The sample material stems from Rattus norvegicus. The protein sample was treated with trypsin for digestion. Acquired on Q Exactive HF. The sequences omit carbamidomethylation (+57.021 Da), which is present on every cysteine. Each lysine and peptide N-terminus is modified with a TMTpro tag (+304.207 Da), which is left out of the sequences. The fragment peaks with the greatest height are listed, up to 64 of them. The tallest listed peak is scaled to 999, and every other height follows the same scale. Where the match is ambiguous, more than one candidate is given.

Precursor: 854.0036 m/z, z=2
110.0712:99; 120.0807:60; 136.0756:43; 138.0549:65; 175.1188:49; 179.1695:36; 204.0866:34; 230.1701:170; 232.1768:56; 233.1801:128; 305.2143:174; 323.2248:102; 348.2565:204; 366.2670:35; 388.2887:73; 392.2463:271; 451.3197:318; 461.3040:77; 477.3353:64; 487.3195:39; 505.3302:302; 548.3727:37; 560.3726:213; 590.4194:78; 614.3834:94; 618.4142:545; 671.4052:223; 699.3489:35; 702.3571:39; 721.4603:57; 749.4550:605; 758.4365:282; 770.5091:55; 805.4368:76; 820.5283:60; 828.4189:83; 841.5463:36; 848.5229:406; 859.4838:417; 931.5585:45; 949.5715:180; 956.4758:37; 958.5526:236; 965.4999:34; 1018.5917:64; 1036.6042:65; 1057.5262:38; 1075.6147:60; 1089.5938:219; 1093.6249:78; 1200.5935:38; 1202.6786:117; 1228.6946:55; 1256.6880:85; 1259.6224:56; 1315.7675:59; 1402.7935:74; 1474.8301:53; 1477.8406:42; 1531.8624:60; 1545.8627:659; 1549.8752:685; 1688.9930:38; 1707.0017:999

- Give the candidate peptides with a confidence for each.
  SLLMVTSGYK
Match confidence: confident, 99%

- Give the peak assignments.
  prec (1707.0017) | b4 (749.4550) | b3 (618.4142) | y5 (859.4838) | b5 (848.5229) | y1 (451.3197) | b2 (505.3302) | y4 (758.4365) | b1 (392.2463) | y6 (958.5526) | y3 (671.4052) | y7 (1089.5938) | b6 (949.5715) | whole tag (305.2143) | y8 (1202.6786) | y2 (614.3834) | b9 (1256.6880) | b8 (1093.6249) | a3 (590.4194) | b7 (1036.6042) | a2 (477.3353) | b7-H2O (1018.5917) | a5 (820.5283) | b8-H2O (1075.6147) | y9 (1315.7675) | a4 (721.4603) | a9 (1228.6946) | b6-H2O (931.5585) | imm. Y (136.0756) | b2-H2O (487.3195)

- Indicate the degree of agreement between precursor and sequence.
  The theoretical value, m/z 854.0040, yields a relative error of -0.4 ppm.